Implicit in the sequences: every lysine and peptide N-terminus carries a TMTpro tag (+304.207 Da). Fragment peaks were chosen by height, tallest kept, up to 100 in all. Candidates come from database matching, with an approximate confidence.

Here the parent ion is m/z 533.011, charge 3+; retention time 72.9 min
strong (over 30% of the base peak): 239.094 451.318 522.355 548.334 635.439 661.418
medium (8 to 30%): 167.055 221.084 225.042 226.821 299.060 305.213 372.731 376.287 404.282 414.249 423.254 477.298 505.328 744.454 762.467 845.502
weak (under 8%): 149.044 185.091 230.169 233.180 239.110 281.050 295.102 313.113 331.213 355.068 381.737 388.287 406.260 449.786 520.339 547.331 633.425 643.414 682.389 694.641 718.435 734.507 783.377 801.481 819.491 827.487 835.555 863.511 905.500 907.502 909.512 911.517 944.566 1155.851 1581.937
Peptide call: TAAITTVLAK
Probability: 99%
Competing matches: none close
Mods: only the fixed ones | Molecular formula: C60[13C]14H131N13[15N]4O20 | Calculated mass: 1596.0107 Da | Share of listed intensity explained: 55% | Peptide ends: one end was not made by the enzyme | Order not fixed by the main ion series: none
Annotation: b3 = 548.334, y2 = 522.355, y1 = 451.318, y3 = 635.439, b4 = 661.418, b6-H2O = 845.502, b2 = 477.298, b5-H2O = 744.454, y2-NH3 = 505.328, b5 = 762.467, cleaved tag = 305.213, b6 = 863.511, b1 = 406.260, a3 = 520.339, y4 = 734.507, y5 = 835.555, a4 = 633.425, b7-H2O = 944.566, b4-H2O = 643.414

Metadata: Peptides were produced with trypsin as the protease. The measurements were made on Orbitrap Fusion Lumos.